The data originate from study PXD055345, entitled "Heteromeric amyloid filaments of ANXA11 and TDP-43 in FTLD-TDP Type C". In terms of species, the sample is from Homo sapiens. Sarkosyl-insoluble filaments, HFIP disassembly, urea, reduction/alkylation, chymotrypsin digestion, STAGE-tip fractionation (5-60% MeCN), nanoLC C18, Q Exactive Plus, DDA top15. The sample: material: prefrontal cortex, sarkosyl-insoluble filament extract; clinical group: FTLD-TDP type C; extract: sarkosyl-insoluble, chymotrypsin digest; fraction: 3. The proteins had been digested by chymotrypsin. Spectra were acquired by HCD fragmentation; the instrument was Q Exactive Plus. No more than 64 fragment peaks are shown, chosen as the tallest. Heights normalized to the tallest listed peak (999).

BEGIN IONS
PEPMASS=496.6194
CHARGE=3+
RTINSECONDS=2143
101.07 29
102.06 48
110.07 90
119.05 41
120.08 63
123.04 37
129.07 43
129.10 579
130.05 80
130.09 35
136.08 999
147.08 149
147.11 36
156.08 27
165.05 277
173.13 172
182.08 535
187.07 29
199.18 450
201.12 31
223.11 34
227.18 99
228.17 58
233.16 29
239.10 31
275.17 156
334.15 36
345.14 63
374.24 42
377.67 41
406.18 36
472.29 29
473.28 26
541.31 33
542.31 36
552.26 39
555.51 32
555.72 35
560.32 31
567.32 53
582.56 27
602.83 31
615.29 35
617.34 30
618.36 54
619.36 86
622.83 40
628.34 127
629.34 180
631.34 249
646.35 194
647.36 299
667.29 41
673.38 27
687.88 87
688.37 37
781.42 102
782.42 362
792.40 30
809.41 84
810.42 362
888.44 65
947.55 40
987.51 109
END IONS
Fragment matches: y1 at 147.08; y2 at 275.17; y3 at 374.24; y9 at 947.55; y11^2 at 567.32; y12^2 at 602.83; y13^2 at 631.34; y14^2 at 687.88; b2 at 227.18; y1-H2O at 129.07; y1-NH3 at 130.05; y13-NH3^2 at 622.83; a2 at 199.18; imm. Q at 101.07; imm. E at 102.06
Best hit: LLGAGESGKSTIVKQ
Match confidence: 0.99
Lower-ranked matches: -
Modifications: none; Monoisotopic mass: 1486.8355 Da; Error: +0.6 ppm; Intensity explained: 22%; Backbone bonds with an ion: 8 of 14; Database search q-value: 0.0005; Neutral mass: 1486.836 Da; Peptide ends: one end was not made by the enzyme